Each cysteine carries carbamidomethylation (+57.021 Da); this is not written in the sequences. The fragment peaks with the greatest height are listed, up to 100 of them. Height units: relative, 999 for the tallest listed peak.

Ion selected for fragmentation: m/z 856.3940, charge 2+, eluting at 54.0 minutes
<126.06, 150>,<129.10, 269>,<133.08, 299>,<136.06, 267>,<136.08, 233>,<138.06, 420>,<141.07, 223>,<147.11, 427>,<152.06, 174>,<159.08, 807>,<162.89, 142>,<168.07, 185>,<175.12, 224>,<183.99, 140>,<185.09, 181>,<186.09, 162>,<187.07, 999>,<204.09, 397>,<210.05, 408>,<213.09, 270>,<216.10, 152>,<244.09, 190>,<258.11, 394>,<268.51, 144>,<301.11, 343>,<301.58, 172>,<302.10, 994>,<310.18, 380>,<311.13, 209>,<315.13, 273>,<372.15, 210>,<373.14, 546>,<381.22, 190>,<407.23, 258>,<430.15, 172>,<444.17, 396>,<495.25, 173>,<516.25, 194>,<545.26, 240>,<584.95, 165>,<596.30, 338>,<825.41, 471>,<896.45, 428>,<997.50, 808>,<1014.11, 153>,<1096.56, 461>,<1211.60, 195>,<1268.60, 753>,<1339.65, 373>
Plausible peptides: {"DAN(+0.98)AAGDVTATQTNAYK": "98%"}
PTMs: deamidation on N3; Formula: C70H110N20O30; Precursor mass error: +2.2 ppm; Matched intensity: 64%; Species: Caenorhabditis elegans; Measured neutral mass: 1710.773 Da; Residues the ladder does not order: D1-A2, T11-Q12
Ion assignments:
mz,ion
147.11,y1
310.18,y2
381.22,y3
495.25,y4
596.30,y5
825.41,y7
896.45,y8
997.50,y9
1096.56,y10
1211.60,y11
1268.60,y12
1339.65,y13
187.07,b2
302.10,b3
373.14,b4
444.17,b5
129.10,y1-H2O
159.08,a2
186.09,internal NA
216.10,internal TN
244.09,internal AGD
258.11,internal AN(+0.98)A
315.13,internal N(+0.98)AAG
136.08,immonium Y

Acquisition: The study's record names Caenorhabditis elegans and Homo sapiens. The sample was digested using trypsin. The mass spectrometer used was Q Exactive HF, with HCD as the fragmentation method.